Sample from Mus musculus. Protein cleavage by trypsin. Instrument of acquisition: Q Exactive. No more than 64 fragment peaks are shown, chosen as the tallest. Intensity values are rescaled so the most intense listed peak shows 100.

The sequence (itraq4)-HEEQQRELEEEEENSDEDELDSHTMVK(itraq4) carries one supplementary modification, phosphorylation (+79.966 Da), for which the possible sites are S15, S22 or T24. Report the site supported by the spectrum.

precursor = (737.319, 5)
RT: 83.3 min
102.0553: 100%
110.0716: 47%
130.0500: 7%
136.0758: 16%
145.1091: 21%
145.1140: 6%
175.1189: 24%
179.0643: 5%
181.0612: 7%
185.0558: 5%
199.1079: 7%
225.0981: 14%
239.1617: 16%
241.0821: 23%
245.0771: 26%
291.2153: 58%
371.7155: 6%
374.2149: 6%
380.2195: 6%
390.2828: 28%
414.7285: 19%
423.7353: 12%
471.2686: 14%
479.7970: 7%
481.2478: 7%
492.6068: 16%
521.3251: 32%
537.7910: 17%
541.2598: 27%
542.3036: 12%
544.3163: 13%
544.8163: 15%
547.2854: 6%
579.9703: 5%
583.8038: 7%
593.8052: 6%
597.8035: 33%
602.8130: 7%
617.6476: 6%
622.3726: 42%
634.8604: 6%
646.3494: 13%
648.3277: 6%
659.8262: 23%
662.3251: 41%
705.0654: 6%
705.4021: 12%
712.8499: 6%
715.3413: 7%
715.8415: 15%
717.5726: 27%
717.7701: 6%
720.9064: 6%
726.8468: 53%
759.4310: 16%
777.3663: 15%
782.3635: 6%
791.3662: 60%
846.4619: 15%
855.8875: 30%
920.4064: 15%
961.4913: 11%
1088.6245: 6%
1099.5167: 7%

S15 bears the modification, and the peptide is (itraq4)-HEEQQRELEEEEENS(ph)DEDELDSHTMVK(itraq4). The observation of y8++ at 537.7910, y10++ at 659.8262 and y6+ at 846.4619 is consistent with S15 and inconsistent with S22. Localization to S15 is in line with y8++ at 537.7910, y4+ at 622.3726 and y10++ at 659.8262; localization to T24 is not.

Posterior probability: 0.99
Ion assignments: 102.06 is Imm-E, 110.07 is Imm-H, 145.11 is tag ion, 225.10 is int(SH), 245.08 is int(DE), 291.22 is y1+, 380.22 is y5++, 390.28 is y2+, 414.73 is y6-H2O++, 423.74 is y6++, 481.25 is y7++, 521.33 is y3+, 537.79 is y8++, 541.26 is b7++, 593.81 is y9-NH3++, 597.80 is b8++, 622.37 is y4+, 659.83 is y10++, 662.33 is b9++, 715.34 is y11-H2O++, 726.85 is b10++, 759.43 is y5+, 782.36 is b11-H2O++, 791.37 is b11++, 846.46 is y6+, 855.89 is b12++, 920.41 is b13++, 961.49 is y7+